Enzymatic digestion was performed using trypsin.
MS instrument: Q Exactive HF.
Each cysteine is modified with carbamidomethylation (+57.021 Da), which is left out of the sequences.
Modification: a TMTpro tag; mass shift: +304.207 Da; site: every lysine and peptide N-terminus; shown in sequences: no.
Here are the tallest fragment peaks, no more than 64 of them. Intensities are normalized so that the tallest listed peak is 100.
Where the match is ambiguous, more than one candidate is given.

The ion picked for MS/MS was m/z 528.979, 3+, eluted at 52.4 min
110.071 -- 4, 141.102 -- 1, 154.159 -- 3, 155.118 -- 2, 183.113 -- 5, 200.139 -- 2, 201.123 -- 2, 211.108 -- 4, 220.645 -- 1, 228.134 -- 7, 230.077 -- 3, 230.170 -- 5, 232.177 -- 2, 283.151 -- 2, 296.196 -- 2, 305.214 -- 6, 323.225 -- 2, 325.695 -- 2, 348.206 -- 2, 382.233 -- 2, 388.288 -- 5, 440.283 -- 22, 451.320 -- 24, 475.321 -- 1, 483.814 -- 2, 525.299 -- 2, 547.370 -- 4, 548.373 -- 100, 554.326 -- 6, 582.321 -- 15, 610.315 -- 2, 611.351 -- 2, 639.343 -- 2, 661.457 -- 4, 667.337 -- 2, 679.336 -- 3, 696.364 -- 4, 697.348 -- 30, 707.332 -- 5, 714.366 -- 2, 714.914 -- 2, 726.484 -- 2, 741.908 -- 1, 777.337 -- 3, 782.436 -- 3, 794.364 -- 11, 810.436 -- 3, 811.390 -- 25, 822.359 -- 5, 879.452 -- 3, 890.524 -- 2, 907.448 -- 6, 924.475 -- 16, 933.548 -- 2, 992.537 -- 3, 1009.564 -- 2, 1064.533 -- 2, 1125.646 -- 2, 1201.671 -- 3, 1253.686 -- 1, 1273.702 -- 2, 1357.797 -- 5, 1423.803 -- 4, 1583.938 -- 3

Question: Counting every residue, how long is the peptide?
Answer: Peptide length = 9 residues.

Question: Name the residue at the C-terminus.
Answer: Lysine (K).

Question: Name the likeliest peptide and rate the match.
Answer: INYGGDIPK
Confidence: 98%

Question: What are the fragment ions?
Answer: 230.077 is GGD internal, 305.214 is intact tag, 451.320 is y1, 548.373 is y2, 661.457 is y3, 890.524 is y6, 907.448 is b6-NH3, 924.475 is b6

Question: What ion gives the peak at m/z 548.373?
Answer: It is y2 at m/z 548.373: the last 2 residues (PK), charge 1+.